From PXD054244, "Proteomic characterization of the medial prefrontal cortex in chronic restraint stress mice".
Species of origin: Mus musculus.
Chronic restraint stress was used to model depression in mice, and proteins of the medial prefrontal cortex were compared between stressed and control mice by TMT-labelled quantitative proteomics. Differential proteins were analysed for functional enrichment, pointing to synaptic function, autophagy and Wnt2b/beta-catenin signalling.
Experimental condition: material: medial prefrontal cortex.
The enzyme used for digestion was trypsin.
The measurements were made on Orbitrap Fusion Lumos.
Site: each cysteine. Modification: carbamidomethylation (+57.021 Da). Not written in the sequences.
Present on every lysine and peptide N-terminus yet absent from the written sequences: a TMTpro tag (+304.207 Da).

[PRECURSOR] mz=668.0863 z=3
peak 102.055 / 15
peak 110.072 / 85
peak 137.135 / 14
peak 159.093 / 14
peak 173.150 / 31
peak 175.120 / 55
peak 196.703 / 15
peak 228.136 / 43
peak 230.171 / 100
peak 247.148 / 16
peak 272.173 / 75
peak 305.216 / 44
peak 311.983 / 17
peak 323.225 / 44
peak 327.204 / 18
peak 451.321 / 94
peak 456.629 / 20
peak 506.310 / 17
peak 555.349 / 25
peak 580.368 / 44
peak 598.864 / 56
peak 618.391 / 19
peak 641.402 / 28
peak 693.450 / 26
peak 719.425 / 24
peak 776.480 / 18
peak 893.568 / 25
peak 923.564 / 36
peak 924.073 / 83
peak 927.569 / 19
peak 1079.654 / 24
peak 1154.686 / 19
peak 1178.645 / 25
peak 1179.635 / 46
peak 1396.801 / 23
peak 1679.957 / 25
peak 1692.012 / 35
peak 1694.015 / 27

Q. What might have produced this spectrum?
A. GKESVSLLEK
Estimated confidence: 99%

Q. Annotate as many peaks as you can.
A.
m/z 451.321: y1
m/z 598.864: b6++
m/z 580.368: y2
m/z 305.216: cleaved tag
m/z 693.450: y3
m/z 893.568: y5
m/z 555.349: b5++
m/z 1079.654: y7
m/z 776.480: b9++
m/z 102.055: imm E

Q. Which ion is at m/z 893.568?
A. Peak at m/z 893.568, assigned y5: the last 5 residues (SLLEK), charge 1+.

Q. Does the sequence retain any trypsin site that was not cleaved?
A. Number missed: 1, directly after K2.

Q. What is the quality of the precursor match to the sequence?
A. By calculation the m/z is 668.0837, which means an error of +3.9 ppm.

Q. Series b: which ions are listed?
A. b5, b6 and b9.